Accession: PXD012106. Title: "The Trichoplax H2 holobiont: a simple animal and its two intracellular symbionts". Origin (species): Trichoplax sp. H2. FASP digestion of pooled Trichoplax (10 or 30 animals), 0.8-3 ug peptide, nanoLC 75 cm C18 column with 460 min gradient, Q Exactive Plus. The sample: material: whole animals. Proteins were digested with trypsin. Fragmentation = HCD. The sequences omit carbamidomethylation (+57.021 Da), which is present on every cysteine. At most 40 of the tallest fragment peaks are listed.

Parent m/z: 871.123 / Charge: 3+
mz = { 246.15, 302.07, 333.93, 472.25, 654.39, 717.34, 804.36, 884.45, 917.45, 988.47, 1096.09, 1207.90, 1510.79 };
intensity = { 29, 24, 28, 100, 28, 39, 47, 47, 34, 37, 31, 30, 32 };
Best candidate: ATFTTTLVRPTTGYIALSNMPEAR
How sure: high, 90%
Molecular formula: C115H187N31O36S
Theoretical neutral mass: 2610.3476 Da
Intensity explained: 69%
Bonds covered: 8 of 23
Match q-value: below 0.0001
Identified fragments: 246.15 (y2); 472.25 (y4); 717.34 (y6); 804.36 (y7); 917.45 (y8); 988.47 (y9); 1096.09 (y20++); 1510.79 (b14)